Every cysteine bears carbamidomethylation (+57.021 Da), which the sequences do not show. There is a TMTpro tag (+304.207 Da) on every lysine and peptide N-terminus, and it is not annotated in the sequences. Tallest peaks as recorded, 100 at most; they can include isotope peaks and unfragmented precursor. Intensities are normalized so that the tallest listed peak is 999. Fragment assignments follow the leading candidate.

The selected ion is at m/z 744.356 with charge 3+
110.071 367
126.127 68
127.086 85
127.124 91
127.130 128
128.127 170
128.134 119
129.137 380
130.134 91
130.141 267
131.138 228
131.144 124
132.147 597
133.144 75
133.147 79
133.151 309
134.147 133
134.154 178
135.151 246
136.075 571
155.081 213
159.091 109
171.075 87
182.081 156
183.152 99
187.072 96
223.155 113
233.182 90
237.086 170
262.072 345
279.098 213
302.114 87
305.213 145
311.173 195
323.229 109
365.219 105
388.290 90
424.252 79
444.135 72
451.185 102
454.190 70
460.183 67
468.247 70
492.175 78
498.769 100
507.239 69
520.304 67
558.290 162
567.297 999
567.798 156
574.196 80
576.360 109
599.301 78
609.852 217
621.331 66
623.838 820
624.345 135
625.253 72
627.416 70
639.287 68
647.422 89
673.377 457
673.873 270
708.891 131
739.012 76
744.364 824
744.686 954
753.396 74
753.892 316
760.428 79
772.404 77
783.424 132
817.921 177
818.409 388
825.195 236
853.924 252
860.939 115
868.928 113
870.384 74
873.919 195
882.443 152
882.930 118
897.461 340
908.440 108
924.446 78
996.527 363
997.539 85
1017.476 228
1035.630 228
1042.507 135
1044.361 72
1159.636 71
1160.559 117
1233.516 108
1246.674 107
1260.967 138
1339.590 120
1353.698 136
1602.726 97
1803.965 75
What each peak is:
mz,ion
182.08,y1
783.42,b4
897.46,b5
996.53,b6
567.30,b7^2+
1246.67,b8
623.84,b8^2+
673.38,b9^2+
753.40,b10^2+
817.92,b11^2+
882.44,b12^2+
279.10,y2-NH3
451.19,y4-NH3
558.29,b7-H2O^2+
873.92,b12-NH3^2+
924.45,b13-NH3^2+
110.07,imm. H
136.08,imm. Y
305.21,tag ion
126.13,reporter
127.12,reporter
127.13,reporter
128.13,reporter
128.13,reporter
129.14,reporter
130.13,reporter
130.14,reporter
131.14,reporter
131.14,reporter
132.15,reporter
133.14,reporter
133.15,reporter
133.15,reporter
134.15,reporter
134.15,reporter
135.15,reporter
567.80,b7^2+ iso1
624.35,b8^2+ iso1
673.87,b9^2+ iso1
997.54,b6 iso1
Likeliest peptide: YLSDNVHLVCEETANY
Assignment confidence: confident
Other contenders: n/a
Modifications: only the fixed ones
Formula: C91[13C]7H148N22[15N]2O33S
Explained intensity: 52%
Bond coverage: 10 of 15
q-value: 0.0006
From protein: Hsp90 co-chaperone Cdc37 (CDC37, Q16543)
Residues: 174-189
Taxon: Homo sapiens
Observed mass: 2230.046 Da

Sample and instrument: Sample from Homo sapiens. Conditions of this sample: run type: fraction series; material: spinal cord tissue; extract: high-pH reversed-phase peptide fraction; fraction: 55. Digestion: trypsin. Acquired on Orbitrap Astral with HCD.